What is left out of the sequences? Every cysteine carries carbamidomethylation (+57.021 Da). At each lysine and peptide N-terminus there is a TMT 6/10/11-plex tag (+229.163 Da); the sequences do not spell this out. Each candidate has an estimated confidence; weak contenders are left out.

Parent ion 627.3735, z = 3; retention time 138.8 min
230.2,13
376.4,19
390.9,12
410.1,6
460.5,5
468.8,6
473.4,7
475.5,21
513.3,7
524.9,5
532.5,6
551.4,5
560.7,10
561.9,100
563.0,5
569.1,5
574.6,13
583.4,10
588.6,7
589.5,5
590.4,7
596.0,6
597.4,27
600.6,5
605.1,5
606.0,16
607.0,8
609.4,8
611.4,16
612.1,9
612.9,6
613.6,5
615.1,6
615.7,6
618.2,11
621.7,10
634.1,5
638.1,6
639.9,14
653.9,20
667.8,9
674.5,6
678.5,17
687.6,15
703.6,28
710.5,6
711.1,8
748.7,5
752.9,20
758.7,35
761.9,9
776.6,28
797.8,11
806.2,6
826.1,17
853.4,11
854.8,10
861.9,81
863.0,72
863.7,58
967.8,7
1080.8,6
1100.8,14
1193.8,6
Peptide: VMQVLNADAIVVK and a sodium ion in place of a proton (+21.982 Da), position not fixed by the fragments
Match confidence: 0.90
From protein: Staphylococcal nuclease domain-containing protein 1 (Snd1, Q78PY7) | Residues: 347-359 | Protein's organism: Mus musculus | Precursor neutral mass: 1879.099 Da
Annotation: 376.4 y1+, 475.5 y2+, 574.6 y3+, 687.6 y4+, 758.7 y5+, 1080.8 y8+, 711.1 y11++, 776.6 y12++, 460.5 b2+, 561.9 b8++, 653.9 b10++, 703.6 b11++, 752.9 b12++, 638.1 y10-H2O++, 597.4 b9++ or y9++, 621.7 p-H2O+++

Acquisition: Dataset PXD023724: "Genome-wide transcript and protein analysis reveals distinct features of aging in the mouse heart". The sample analysed here came from Mus musculus. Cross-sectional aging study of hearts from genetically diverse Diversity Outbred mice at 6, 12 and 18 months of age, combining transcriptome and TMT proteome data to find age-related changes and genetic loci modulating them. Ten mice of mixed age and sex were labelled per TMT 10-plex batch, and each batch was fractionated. Whole hearts lysed in SDS buffer, reduced/alkylated, methanol/chloroform precipitated, Lys-C/trypsin digested, TMT 10-plex labelled, basic reversed-phase fractionated into 24 fractions, LC-MS/MS on Orbitrap Fusion. The sample: strain: Diversity Outbred; material: heart; mixed in run: 10 mice of ages 6, 12 and 18 months, both sexes. Enzymatic digestion was performed using trypsin. Acquisition details: instrument Orbitrap Fusion, fragmentation CID. Fragment m/z values are accurate only to about 0.5.